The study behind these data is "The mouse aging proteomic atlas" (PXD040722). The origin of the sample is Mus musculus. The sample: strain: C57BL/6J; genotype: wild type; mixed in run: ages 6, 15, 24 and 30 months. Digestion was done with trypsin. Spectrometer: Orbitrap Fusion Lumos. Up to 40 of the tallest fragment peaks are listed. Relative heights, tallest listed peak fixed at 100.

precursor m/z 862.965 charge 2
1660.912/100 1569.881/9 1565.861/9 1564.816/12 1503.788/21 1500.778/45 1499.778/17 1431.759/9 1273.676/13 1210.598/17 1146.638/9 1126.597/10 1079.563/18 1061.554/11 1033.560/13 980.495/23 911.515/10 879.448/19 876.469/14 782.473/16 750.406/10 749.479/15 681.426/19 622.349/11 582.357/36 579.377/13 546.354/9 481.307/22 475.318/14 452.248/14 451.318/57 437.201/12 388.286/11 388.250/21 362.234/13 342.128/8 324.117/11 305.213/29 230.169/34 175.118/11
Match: (tmtpro)-M(ox)FSQETVMK(tmtpro) (0.99)
Theoretical neutral mass: 1723.9134 Da; Intensity explained: 40%; Backbone bonds with an ion: 7 of 8; Species: Mus musculus; Neutral mass: 1723.915 Da
Explained peaks:
tag ion 305.213
y1 451.318
b1 452.248
y2 582.357
b3-64 622.349
y3 681.426
b4-64 750.406
y4 782.473
b5-64 879.448
y5 911.515
b6-64 980.495
b7-64 1079.563
y7 1126.597
b8-64 1210.598
y8 1273.676